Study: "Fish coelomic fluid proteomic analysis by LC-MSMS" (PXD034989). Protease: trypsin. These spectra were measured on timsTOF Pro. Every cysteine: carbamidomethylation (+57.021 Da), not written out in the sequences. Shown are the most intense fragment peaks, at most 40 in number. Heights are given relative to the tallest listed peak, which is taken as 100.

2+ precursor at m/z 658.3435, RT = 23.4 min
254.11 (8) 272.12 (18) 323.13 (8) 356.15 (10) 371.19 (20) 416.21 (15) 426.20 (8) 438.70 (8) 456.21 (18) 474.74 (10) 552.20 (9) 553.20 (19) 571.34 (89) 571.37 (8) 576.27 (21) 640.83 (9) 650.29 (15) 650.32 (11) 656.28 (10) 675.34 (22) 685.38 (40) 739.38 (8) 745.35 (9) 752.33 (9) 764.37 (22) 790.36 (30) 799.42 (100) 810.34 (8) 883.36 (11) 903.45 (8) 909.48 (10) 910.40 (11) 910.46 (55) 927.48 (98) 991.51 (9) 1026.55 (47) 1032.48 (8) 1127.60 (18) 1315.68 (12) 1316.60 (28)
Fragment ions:
y5	571.34
y6	685.38
y7	799.42
y8	927.48
y9	1026.55
y10	1127.60
b7	745.35
y8-H2O	909.48
y8-NH3	910.46
b3-H2O	272.12
b4-H2O	371.19
precursor	1315.68
int. NPDV	426.20
Plausible peptides: {"TSTVQNNPDVLK": "confident, 99%"}
Molecular formula: C55H94N16O21
Calculated monoisotopic mass: 1314.6779 Da
Intensity explained: 60%
Bond coverage: 6 of 11
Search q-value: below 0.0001
Neutral mass: 1314.672 Da